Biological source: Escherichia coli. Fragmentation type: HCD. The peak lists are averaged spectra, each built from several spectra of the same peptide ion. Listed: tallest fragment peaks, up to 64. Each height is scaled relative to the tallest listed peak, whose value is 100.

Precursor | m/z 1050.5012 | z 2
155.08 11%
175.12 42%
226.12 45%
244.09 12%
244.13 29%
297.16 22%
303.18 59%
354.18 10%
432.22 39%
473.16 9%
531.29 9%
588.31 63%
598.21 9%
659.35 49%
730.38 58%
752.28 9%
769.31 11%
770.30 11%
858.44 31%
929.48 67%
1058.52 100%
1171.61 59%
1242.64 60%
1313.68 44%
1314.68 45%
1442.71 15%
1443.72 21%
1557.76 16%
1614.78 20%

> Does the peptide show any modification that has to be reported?
Yes (deamidation on N8).

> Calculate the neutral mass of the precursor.
2098.988 Da. Working: subtract the proton mass 1.00728 from the m/z, then multiply by 2.

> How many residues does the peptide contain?
Length: 22 residues.

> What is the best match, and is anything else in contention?
AATAGNGN[Deamidated]EAAIEAQAAGVEQR
Confidence: 95%

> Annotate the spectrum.
175.12 -> y1 | 226.12 -> b3-18 | 244.13 -> b3 | 297.16 -> b4-18 | 303.18 -> y2 | 354.18 -> b5-18 | 432.22 -> y3 | 531.29 -> y4 | 588.31 -> y5 | 659.35 -> y6 | 730.38 -> y7 | 769.31 -> b9-18 | 770.30 -> b9-18 M+1 | 858.44 -> y8 | 929.48 -> y9 | 1058.52 -> y10 | 1171.61 -> y11 | 1242.64 -> y12 | 1313.68 -> y13 | 1314.68 -> y13 M+1 | 1557.76 -> y15 | 1614.78 -> y16

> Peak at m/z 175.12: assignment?
m/z 175.12 = y1; the last residue (R), charge 1+.

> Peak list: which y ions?
y1, y2, y3, y4, y5, y6, y7, y8, y9, y10, y11, y12, y13, y15 and y16.

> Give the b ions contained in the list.
b3.